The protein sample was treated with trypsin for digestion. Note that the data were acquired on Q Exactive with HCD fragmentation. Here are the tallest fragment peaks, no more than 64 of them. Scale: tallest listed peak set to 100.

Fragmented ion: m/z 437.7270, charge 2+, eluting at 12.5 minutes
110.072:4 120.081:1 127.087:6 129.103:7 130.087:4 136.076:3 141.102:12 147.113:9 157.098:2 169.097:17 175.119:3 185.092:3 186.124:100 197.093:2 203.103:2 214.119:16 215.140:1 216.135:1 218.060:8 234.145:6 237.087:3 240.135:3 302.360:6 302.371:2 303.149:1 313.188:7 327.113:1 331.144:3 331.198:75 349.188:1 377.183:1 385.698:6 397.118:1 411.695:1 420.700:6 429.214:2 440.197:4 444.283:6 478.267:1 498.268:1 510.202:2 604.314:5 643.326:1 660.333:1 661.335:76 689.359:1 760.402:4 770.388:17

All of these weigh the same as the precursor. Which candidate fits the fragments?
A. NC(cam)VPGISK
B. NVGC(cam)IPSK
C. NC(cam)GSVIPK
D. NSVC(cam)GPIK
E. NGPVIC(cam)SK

B (NVGC(cam)IPSK). b and y ions matched in the spectrum: 3 for A, 8 for B, 2 for C, 2 for D and 3 for E.

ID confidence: 99%
Identified fragments: 129.103 -> y1-H2O, 130.087 -> y1-NH3, 147.113 -> y1, 157.098 -> internal-VG, 185.092 -> internal-PS, 186.124 -> a2, 197.093 -> b2-NH3, 214.119 -> b2, 216.135 -> y2-H2O, 218.060 -> internal-GC(cam), 234.145 -> y2, 313.188 -> y3-H2O, 331.144 -> internal-GC(cam)I, 331.198 -> y3, 429.214 -> p-NH3 2+, 444.283 -> y4, 604.314 -> y5, 643.326 -> y6-H2O, 661.335 -> y6, 760.402 -> y7